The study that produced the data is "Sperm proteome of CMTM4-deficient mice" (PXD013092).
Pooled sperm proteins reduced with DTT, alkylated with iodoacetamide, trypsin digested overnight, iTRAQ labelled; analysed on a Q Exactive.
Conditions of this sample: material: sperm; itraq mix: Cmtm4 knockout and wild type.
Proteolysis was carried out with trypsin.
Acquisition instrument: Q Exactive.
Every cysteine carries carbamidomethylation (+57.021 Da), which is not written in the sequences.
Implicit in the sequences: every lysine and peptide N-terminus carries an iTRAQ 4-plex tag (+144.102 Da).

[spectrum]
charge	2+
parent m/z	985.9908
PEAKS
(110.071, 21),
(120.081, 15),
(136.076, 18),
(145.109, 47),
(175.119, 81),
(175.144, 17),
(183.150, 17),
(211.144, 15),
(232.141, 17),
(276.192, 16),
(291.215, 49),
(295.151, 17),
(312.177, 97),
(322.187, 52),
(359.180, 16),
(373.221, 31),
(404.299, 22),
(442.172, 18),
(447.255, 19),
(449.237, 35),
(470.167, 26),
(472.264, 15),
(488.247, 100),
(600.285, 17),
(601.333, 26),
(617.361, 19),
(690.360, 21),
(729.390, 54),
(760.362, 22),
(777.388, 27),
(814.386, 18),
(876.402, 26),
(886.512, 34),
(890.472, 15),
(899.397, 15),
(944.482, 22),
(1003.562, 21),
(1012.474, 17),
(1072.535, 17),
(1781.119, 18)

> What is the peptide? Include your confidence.
IDDLQMVLNQTEDHR
Confidence in the match: very high

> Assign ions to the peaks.
110.071 immonium H; 145.109 whole tag; 175.119 y1; 295.151 y2-17; 312.177 y2; 373.221 b2; 488.247 b3; 601.333 b4; 729.390 b5; 899.397 y7; 1012.474 y8

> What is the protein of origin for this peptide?
V-type proton ATPase 116 kDa subunit a 1 (Atp6v0a1, Q9Z1G4), residues 272 to 286.

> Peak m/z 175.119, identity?
The ion at m/z 175.119 is y1, corresponding to the last residue (R), charge 1+.

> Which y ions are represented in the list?
y1, y2, y7 and y8.